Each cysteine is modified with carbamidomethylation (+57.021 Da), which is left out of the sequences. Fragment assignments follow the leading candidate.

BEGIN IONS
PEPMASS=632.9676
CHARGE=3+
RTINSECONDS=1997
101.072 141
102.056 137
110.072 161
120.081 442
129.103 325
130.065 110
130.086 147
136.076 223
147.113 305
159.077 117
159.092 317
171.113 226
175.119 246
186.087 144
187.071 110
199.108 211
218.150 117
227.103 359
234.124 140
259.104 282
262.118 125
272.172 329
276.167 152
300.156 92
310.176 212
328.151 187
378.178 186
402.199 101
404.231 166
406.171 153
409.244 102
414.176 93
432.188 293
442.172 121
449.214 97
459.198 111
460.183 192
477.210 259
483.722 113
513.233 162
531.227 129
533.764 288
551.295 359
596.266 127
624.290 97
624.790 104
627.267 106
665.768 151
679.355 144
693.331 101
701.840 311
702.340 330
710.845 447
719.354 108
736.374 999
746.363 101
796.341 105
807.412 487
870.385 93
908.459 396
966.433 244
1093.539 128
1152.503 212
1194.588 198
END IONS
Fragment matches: imm Q (101.072), imm E (102.056), imm F (120.081), int. TG (159.077), y_1 (175.119), int. GQ (186.087), int. PE-CO (199.108), int. PE (227.103), int. NF-CO (234.124), b_3 (259.104), int. NF (262.118), y_2 (276.167), int. PET (328.151), a_4 (378.178), b_4 (406.171), a_5 (449.214), b_5-H2O (459.198), b_5-NH3 (460.183), b_5 (477.210), int. PETGQ (513.233), y_4 (551.295), y_5 (679.355), y_13-H2O 2+ (701.840), y_13-H2O 2+ 13C (702.340), y_13 2+ (710.845), y_6-NH3 (719.354), y_6 (736.374), y_14 2+ (746.363), y_7 (807.412), y_8 (908.459), y_10 (1093.539), y_11 (1194.588)
Candidate sequences:
* GSNFAPETGQTAGQFQTR (prob. 0.99)
Calculated monoisotopic mass: 1895.8762 Da
Precursor error: +2.5 ppm
Intensity explained: 59%
Cleavages seen: 12 of 17
Protein: Aryl hydrocarbon receptor nuclear translocator (ARNT, P27540)
Species: Homo sapiens
Neutral mass: 1895.881 Da

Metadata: The sample originates from Homo sapiens. Experimental condition: strain: HEK293T; medium: DMEM with 10% fetal calf serum and 2 mM glutamine; method: Q Exactive, HCD, label-free. The digest was prepared with trypsin. Fragmentation: HCD.